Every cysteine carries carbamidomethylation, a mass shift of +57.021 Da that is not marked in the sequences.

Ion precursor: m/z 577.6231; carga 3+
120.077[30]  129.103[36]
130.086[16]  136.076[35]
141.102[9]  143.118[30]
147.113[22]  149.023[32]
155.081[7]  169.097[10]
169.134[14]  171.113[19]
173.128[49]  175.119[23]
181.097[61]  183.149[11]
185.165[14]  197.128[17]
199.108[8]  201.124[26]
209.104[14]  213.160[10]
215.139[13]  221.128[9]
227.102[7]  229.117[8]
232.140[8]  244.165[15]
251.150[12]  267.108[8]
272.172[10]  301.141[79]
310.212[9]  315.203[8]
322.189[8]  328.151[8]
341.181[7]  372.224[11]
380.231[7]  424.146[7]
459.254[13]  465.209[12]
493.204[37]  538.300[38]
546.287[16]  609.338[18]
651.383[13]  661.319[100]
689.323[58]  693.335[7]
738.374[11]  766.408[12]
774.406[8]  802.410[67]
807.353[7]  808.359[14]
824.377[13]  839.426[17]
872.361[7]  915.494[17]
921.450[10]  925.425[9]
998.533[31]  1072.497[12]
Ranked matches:
#1 SIIHAHFTYDSSGPAK (confidence 99%)
Mods: none | Monoisotopic mass: 1729.8424 Da | Precursor mass error: +2.9 ppm | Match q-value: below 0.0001 | Source protein: LLGL domain-containing protein (A0A5K4FD99) | Protein positions: 816-831 | Observed mass: 1729.847 Da | Stretches of unproven order: S1-I2, I3-H6, P14-A15
Labelled peaks:
  129.103 y_1-H2O
  130.086 y_1-NH3
  136.076 Imm-Y
  147.113 y_1
  173.128 a_2
  201.124 b_2
  221.128 y_5-H2O++
  315.203 y_3
  322.189 int IHA
  372.224 y_4
  459.254 y_5
  546.287 y_6
  661.319 y_7
  807.353 y_8-NH3
  824.377 y_8
  925.425 y_9
  1072.497 y_10

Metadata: This sample is of Schistosoma mansoni origin. Protein digestion was performed with trypsin.